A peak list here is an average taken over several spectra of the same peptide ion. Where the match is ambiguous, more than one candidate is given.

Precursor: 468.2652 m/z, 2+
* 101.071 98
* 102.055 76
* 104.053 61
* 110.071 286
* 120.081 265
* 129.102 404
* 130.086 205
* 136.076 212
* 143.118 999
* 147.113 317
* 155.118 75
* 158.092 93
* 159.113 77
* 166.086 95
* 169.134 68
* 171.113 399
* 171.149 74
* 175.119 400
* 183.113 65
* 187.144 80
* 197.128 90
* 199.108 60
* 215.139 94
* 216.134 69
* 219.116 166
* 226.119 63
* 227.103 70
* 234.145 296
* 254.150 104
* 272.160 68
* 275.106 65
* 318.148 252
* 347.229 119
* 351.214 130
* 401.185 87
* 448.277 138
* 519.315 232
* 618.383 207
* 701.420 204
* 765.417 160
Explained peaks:
147.113 → y1 +K
234.145 → y2 +S
347.229 → y3 +L
448.277 → y4 +T
519.315 → y5 +A
618.383 → y6 +V
765.417 → y7 +M(ox)
171.113 → b2 +AV
318.148 → b3 +M(ox)
129.102 → y1-H2O
130.086 → y1-NH3
216.134 → y2-H2O
701.420 → y7-CH4SO
254.150 → b3-CH4SO
143.118 → a2
187.144 → internal-TL-CO
197.128 → internal-TL-H2O
215.139 → internal-TL
272.160 → internal-VAT
104.053 → imm M
Peptide: AVM(ox)VATLSK 0.99
Modified residues: oxidation on M3 | Chemical formula: C40H74N10O13S | Monoisotopic mass: 934.5158 Da | Share of listed intensity explained: 64% | Bond coverage: 7 of 8 | Protein match: Ornithine carbamoyltransferase subunit I (argI, P04391) | Order taken from the database: A1-V2

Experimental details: Organism: Escherichia coli. Ion dissociation was performed by HCD.